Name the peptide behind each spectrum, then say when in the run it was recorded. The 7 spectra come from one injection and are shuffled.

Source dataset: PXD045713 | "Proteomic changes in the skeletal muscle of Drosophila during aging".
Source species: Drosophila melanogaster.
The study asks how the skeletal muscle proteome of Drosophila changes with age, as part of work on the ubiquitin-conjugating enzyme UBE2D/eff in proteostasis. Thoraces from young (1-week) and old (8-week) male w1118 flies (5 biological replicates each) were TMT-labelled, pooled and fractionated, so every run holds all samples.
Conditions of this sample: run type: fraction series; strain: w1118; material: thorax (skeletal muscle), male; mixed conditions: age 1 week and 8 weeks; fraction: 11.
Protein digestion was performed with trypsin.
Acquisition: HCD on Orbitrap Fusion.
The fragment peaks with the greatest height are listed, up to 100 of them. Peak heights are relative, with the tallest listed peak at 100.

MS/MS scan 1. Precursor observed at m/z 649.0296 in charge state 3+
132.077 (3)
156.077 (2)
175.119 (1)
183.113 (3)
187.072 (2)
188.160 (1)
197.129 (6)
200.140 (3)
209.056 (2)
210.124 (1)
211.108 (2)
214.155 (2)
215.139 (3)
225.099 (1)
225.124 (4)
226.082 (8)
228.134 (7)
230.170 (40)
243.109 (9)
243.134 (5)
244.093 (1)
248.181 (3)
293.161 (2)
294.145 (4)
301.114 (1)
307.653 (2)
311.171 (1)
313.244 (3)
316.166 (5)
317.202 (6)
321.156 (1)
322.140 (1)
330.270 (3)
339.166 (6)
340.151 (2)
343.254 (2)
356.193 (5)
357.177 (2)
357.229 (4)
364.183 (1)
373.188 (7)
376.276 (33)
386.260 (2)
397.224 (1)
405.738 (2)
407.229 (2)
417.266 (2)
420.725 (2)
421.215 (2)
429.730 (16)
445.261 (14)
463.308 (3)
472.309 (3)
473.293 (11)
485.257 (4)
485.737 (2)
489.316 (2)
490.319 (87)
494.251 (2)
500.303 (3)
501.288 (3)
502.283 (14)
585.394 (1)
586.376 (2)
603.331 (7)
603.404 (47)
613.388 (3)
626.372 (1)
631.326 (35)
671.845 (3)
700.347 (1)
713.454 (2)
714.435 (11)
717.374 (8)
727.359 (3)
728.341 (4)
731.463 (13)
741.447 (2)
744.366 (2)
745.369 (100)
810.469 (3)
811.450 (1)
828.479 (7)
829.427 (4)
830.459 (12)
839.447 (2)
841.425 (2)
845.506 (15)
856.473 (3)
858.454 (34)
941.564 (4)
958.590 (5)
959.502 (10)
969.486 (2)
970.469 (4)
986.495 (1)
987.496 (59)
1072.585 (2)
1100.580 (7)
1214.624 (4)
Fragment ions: {"int GE": 187.07, "int NL-CO": 200.14, "int LE-CO": 215.14, "int LE-H2O": 225.12, "int EN-H2O": 226.08, "int NL": 228.13, "whole tag": 230.17, "int NQ": 243.11, "int LE": 243.13, "int EN": 244.09, "int GEN": 301.11, "b1": 317.20, "int ENL-H2O": 339.17, "int LNQ": 356.19, "int ENL": 357.18, "y1": 376.28, "a2": 417.27, "b2": 445.26, "y2-H2O": 472.31, "y2-NH3": 473.29, "b3-NH3": 485.26, "y2": 490.32, "b3": 502.28, "y3-H2O": 585.39, "y3-NH3": 586.38, "a4": 603.33, "y3": 603.40, "b4": 631.33, "y4-H2O": 713.45, "y4-NH3": 714.44, "a5": 717.37, "b5-H2O": 727.36, "b5-NH3": 728.34, "y4": 731.46, "b5": 745.37, "y5-NH3": 828.48, "a6": 830.46, "b6-NH3": 841.43, "y5": 845.51, "b6": 858.45, "y6-NH3": 941.56, "y6": 958.59, "a7": 959.50, "b7-H2O": 969.49, "b7-NH3": 970.47, "b7": 987.50, "a8": 1072.59, "b8": 1100.58, "b9": 1214.62}
Peptide matches: {"(+229.16)-SQGENLELNQLNK(+229.16)": "99%"}
Recorded at 53.0 min

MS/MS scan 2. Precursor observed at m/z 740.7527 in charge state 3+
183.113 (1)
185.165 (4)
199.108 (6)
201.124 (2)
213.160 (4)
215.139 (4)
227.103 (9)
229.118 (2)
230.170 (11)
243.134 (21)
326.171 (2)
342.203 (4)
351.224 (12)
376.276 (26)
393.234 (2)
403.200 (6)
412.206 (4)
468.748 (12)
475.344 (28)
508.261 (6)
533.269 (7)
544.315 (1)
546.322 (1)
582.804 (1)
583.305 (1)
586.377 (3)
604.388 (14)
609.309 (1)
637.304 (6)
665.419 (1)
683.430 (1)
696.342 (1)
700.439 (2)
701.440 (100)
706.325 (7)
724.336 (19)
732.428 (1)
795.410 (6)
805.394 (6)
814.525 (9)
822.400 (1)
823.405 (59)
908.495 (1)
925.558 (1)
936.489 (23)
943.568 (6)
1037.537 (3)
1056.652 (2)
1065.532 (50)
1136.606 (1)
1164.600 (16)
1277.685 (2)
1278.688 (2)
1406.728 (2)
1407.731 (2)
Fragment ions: {"int VL-CO": 185.17, "int PE-CO": 199.11, "int EV-CO": 201.12, "int VL": 213.16, "int LE-CO": 215.14, "int PE": 227.10, "int EV": 229.12, "whole tag": 230.17, "int LE": 243.13, "int PEV": 326.17, "int VLE": 342.20, "y4++": 351.22, "y1": 376.28, "b1": 393.23, "y2": 475.34, "b2": 508.26, "y3-H2O": 586.38, "y3": 604.39, "a3": 609.31, "b3": 637.30, "y4-H2O": 683.43, "a4": 696.34, "y4": 701.44, "b4-H2O": 706.33, "b4": 724.34, "a5": 795.41, "b5-H2O": 805.39, "y5": 814.53, "b5": 823.41, "a6": 908.50, "y6-H2O": 925.56, "b6": 936.49, "y6": 943.57, "a7": 1037.54, "y7": 1056.65, "b7": 1065.53, "a8": 1136.61, "b8": 1164.60, "b9": 1277.69, "b9 M+1": 1278.69, "b10": 1406.73, "b10 M+1": 1407.73}
Peptide matches: {"(+229.16)-YDESVLEVIELPEVK(+229.16)": "99%"}
Recorded at 130.4 min

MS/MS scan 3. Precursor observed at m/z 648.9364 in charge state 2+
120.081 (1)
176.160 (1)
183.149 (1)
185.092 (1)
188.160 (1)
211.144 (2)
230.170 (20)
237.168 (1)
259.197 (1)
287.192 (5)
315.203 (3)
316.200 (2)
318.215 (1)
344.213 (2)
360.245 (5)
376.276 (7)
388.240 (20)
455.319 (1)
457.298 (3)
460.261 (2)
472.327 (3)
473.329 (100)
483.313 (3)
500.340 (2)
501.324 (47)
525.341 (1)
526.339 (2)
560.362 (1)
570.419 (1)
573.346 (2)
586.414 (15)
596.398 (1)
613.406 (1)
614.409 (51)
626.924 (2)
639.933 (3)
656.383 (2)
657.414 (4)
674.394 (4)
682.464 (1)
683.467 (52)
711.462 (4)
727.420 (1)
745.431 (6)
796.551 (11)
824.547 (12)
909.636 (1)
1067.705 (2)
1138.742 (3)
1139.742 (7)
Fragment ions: {"int IP-CO": 183.15, "int IP": 211.14, "whole tag": 230.17, "a1": 259.20, "b1": 287.19, "a2": 360.25, "y1": 376.28, "b2": 388.24, "y6++": 455.32, "y2": 473.33, "b3-H2O": 483.31, "b3": 501.32, "y3": 586.41, "b4-H2O": 596.40, "b4": 614.41, "parent-H2O++": 639.93, "y4": 683.47, "b5": 711.46, "y5": 796.55, "b6": 824.55, "y6": 909.64}
Peptide matches: {"(+229.16)-GTIIPLPK(+229.16)": "99%"}
Recorded at 82.9 min

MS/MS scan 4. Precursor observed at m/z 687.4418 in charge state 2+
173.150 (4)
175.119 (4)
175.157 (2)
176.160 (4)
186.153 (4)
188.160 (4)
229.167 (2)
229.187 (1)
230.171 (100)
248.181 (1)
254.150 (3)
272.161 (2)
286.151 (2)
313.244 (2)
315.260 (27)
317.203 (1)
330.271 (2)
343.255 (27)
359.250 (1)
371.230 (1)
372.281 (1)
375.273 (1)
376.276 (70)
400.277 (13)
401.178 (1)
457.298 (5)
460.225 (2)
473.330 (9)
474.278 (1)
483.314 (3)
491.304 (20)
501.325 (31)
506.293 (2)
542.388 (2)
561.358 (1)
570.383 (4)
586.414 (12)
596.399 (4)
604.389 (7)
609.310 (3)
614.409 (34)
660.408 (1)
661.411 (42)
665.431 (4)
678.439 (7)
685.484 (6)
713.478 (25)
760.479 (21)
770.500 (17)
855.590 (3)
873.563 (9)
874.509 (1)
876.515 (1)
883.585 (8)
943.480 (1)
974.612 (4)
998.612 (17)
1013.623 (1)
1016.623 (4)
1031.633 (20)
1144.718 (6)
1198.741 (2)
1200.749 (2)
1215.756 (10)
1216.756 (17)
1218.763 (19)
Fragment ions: {"whole tag": 230.17, "int GTL-H2O": 254.15, "int GTL": 272.16, "a1": 315.26, "b1": 343.26, "y1-NH3": 359.25, "int GTLV": 371.23, "a2": 372.28, "y1": 376.28, "b2": 400.28, "a3": 473.33, "y2-NH3": 474.28, "b3-H2O": 483.31, "y2": 491.30, "b3": 501.33, "a4": 586.41, "b4-H2O": 596.40, "y3": 604.39, "b4": 614.41, "y4": 661.41, "parent-H2O++": 678.44, "a5": 685.48, "b5": 713.48, "y5": 760.48, "b6": 770.50, "a7": 855.59, "y6": 873.56, "b7": 883.59, "y7": 974.61, "b8": 998.61, "y8-H2O": 1013.62, "y8": 1031.63}
Peptide matches: {"(+229.16)-IGTLVGIDK(+229.16)": "99%"}
Recorded at 78.8 min

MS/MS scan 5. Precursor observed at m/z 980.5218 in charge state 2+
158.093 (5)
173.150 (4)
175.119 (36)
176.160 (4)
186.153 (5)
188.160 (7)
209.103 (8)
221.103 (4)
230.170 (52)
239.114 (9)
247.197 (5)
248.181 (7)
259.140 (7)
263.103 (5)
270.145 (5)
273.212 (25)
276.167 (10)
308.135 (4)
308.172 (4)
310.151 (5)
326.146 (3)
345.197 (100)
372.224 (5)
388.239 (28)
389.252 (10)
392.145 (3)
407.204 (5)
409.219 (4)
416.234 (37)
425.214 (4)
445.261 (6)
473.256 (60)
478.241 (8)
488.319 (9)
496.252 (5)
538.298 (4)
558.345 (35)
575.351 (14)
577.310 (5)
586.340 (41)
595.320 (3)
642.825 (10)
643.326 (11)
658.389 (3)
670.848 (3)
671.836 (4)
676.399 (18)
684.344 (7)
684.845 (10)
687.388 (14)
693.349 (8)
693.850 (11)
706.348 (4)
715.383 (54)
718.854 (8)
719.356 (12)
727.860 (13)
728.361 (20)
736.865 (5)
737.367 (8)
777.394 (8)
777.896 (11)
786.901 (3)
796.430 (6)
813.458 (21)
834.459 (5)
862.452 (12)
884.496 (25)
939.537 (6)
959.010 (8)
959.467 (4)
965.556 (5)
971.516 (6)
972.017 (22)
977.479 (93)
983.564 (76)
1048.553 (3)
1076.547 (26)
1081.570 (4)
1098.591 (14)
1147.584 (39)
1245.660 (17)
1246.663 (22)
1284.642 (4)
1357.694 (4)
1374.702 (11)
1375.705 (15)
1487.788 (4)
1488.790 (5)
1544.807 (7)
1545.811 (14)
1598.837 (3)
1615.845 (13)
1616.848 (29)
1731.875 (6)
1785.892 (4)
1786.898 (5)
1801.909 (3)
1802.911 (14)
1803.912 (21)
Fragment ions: {"y1-NH3": 158.09, "y1": 175.12, "int AH": 209.10, "int HT-H2O": 221.10, "whole tag": 230.17, "int HT": 239.11, "y2-NH3": 259.14, "int FD": 263.10, "y2": 276.17, "int HTS-H2O": 308.14, "int VAH": 308.17, "int AHT": 310.15, "int HTS": 326.15, "b1": 345.20, "y3-NH3": 372.22, "a2": 388.24, "y3": 389.25, "int EFD": 392.15, "int VAHT": 409.22, "b2": 416.23, "int HTSV": 425.21, "a3": 445.26, "b3": 473.26, "y4": 488.32, "a4": 558.35, "y5": 575.35, "b4": 586.34, "b10++": 642.83, "b10++ M+1": 643.33, "y6-H2O": 658.39, "y6": 676.40, "b11-H2O++": 684.34, "b11-H2O++ M+1": 684.85, "a5": 687.39, "b11++": 693.35, "b11++ M+1": 693.85, "b5": 715.38, "b12-H2O++": 727.86, "b12-H2O++ M+1": 728.36, "b12++": 736.87, "b12++ M+1": 737.37, "b13-H2O++": 777.39, "b13-H2O++ M+1": 777.90, "y7-NH3": 796.43, "y7": 813.46, "a6": 834.46, "b6": 862.45, "y8": 884.50, "b7-H2O": 959.47, "y9-H2O": 965.56, "parent-H2O++": 971.52, "b7": 977.48, "y9": 983.56, "a8": 1048.55, "b8": 1076.55, "y10-NH3": 1081.57, "y10": 1098.59, "b9": 1147.58, "y11": 1245.66, "y11 M+1": 1246.66, "b10": 1284.64, "y12": 1374.70, "y12 M+1": 1375.71, "y13": 1487.79, "y13 M+1": 1488.79, "y14": 1544.81, "y15": 1615.85}
Peptide matches: {"(+229.16)-DAGLEFDVAHTSVLTR": "99%"}
Recorded at 70.5 min

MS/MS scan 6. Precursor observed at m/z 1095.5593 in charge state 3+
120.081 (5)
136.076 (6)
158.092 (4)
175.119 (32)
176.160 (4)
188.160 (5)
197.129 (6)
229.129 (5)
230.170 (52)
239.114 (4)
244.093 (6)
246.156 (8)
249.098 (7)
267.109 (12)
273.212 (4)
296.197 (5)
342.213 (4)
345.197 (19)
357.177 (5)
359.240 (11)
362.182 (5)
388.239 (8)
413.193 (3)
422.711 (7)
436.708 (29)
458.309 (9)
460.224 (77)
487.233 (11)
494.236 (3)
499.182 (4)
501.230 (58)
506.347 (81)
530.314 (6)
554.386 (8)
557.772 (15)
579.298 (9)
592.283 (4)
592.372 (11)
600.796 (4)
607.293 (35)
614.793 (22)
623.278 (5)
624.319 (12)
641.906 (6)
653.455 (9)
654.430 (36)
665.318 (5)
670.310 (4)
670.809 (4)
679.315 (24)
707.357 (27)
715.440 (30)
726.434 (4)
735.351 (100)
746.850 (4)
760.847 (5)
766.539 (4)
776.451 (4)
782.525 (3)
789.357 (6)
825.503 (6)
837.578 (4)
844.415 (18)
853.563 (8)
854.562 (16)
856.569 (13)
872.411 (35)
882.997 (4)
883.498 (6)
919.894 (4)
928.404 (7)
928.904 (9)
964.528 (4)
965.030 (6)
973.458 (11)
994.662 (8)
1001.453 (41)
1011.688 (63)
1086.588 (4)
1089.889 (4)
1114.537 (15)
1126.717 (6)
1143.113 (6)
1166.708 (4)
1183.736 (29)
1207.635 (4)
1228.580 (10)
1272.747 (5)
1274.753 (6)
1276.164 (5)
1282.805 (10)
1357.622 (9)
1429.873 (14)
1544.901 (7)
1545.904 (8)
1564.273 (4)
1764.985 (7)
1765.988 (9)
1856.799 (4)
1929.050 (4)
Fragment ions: {"Imm-F": 120.08, "Imm-Y": 136.08, "y1-NH3": 158.09, "y1": 175.12, "int PV": 197.13, "y2-NH3": 229.13, "whole tag": 230.17, "int HE-CO": 239.11, "int NE": 244.09, "y2": 246.16, "int HE-H2O": 249.10, "int HE": 267.11, "int PVV": 296.20, "y3-NH3": 342.21, "b1": 345.20, "int ELN": 357.18, "y3": 359.24, "int FQH": 413.19, "b5++": 436.71, "y4": 458.31, "b2": 460.22, "int HELN": 494.24, "int YGYD": 499.18, "b6++": 501.23, "y7++": 506.35, "int GDK(+229.16)": 530.31, "int K(+229.16)PV": 554.39, "b7++": 557.77, "a3": 579.30, "y9++": 592.37, "b3": 607.29, "b8++": 614.79, "y10++": 641.91, "int K(+229.16)PVV": 653.46, "y6": 654.43, "b9-H2O++": 670.31, "b9-H2O++ M+1": 670.81, "b9++": 679.32, "a4": 707.36, "y11++": 715.44, "b4": 735.35, "b10++": 760.85, "b11++": 789.36, "a5": 844.42, "b5": 872.41, "y14++": 883.00, "y14++ M+1": 883.50, "b13-NH3++": 919.89, "b13++": 928.40, "b13++ M+1": 928.90, "y15++": 964.53, "y15++ M+1": 965.03, "a6": 973.46, "y7-NH3": 994.66, "b6": 1001.45, "y7": 1011.69, "parent-NH3+++": 1089.89, "b7": 1114.54, "y8": 1126.72, "y9-NH3": 1166.71, "y9": 1183.74, "b8": 1228.58, "y10": 1282.81, "b9": 1357.62, "y11": 1429.87, "y12": 1544.90, "y12 M+1": 1545.90, "y14": 1764.99, "y14 M+1": 1765.99}
Peptide matches: {"(+229.16)-DDFQHELNEYGYDFVGDK(+229.16)PVVLAR": "99%"}
Recorded at 99.4 min

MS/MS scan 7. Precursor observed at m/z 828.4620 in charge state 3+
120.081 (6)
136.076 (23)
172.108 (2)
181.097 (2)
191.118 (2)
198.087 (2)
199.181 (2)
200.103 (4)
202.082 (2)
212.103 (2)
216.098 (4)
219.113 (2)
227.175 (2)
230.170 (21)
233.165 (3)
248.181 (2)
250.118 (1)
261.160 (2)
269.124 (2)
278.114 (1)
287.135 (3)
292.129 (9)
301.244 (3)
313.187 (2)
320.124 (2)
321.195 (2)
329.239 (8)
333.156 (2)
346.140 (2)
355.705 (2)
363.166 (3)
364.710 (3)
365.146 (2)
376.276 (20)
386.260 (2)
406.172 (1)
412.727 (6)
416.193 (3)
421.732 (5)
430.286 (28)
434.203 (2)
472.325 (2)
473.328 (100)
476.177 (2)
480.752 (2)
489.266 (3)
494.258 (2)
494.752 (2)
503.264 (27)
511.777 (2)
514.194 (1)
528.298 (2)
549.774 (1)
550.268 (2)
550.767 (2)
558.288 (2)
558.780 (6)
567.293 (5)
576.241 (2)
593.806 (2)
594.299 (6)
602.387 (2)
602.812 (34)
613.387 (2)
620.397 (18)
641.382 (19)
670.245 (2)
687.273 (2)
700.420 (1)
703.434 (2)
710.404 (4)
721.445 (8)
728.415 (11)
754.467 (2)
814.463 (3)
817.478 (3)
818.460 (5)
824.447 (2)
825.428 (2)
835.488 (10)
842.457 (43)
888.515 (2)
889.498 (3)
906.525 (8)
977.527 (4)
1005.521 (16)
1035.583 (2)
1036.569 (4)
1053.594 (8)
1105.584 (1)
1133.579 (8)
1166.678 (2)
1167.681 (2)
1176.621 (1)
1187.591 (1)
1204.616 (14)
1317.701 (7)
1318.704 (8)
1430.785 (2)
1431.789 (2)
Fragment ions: {"Imm-F": 120.08, "Imm-Y": 136.08, "int QA-CO": 172.11, "int FA-CO": 191.12, "int NT-H2O": 198.09, "int LI-CO": 199.18, "int QA": 200.10, "int NS": 202.08, "int PN": 212.10, "int NT": 216.10, "int FA": 219.11, "int LI": 227.18, "whole tag": 230.17, "int IF-CO": 233.17, "int NY-CO": 250.12, "int IF": 261.16, "int ANT-H2O": 269.12, "int NY": 278.11, "int ANT": 287.14, "int YQ": 292.13, "a1": 301.24, "int QAL": 313.19, "b1": 329.24, "int FAN": 333.16, "int YQA": 363.17, "int SNY": 365.15, "y1": 376.28, "int NYQ": 406.17, "b2": 430.29, "int FANT": 434.20, "y2": 473.33, "int PNSNY": 576.24, "y3-H2O": 602.39, "a4": 613.39, "y3": 620.40, "b4": 641.38, "a5": 700.42, "y4-H2O": 703.43, "b5-H2O": 710.40, "y4": 721.45, "b5": 728.42, "a6": 814.46, "y5-H2O": 817.48, "y5-NH3": 818.46, "b6-H2O": 824.45, "b6-NH3": 825.43, "y5": 835.49, "b6": 842.46, "y6-H2O": 888.52, "y6-NH3": 889.50, "y6": 906.53, "a7": 977.53, "b7": 1005.52, "y7-H2O": 1035.58, "y7-NH3": 1036.57, "y7": 1053.59, "a8": 1105.58, "b8": 1133.58, "y8": 1166.68, "y8 M+1": 1167.68, "a9": 1176.62, "b9-NH3": 1187.59, "b9": 1204.62, "b10": 1317.70, "b10 M+1": 1318.70, "b11": 1430.79, "b11 M+1": 1431.79}
Peptide matches: {"(+229.16)-VTPNSNYQALIFANTFPK(+229.16)": "99%"}
Recorded at 116.1 min